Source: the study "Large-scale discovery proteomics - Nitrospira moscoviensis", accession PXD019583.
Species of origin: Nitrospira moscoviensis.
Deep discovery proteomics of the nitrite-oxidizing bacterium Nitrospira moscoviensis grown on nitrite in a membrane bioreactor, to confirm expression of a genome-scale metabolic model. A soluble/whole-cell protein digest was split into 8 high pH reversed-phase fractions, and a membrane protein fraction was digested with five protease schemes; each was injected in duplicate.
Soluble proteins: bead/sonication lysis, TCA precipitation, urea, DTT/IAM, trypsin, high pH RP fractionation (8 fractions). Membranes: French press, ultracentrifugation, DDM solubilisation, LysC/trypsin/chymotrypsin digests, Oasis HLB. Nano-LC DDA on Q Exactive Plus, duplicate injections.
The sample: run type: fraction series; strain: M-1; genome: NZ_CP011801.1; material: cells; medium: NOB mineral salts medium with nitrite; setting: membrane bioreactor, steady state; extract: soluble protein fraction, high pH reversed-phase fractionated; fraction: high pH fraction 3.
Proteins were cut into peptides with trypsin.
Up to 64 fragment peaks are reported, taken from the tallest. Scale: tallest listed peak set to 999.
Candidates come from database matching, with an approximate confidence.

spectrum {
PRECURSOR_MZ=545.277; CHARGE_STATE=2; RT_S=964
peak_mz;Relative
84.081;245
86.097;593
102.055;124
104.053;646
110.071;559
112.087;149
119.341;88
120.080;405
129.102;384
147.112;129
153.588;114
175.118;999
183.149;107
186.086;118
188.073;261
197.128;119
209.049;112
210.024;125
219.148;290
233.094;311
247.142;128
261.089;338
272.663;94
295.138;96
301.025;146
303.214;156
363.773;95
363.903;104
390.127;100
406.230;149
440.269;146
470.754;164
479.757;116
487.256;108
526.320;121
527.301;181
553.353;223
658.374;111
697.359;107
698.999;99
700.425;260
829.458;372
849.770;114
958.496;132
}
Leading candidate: MEEFLHKR
Conf.: high
Modified residues: none | Molecular formula: C48H76N14O13S | Calculated monoisotopic mass: 1088.5437 Da | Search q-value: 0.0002 | From protein: Negative regulator of genetic competence ClpC/MecB (clpC, A0A0K2GD33) | Location: 499-506 | Measured neutral mass: 1088.539 Da | Order taken from the database: none
Ions assigned: imm K-NH3 (84.081); imm L/I (86.097); imm E (102.055); imm M (104.053); imm H (110.071); imm R-NH3 (112.087); imm F (120.080); y1 (175.118); a2 (233.094); b2 (261.089); y2 (303.214); b3 (390.127); y6-H2O^2+ (406.230); y3 (440.269); y7-H2O^2+ (470.754); y7^2+ (479.757); y4 (553.353); y5 (700.425); y6 (829.458); y7 (958.496)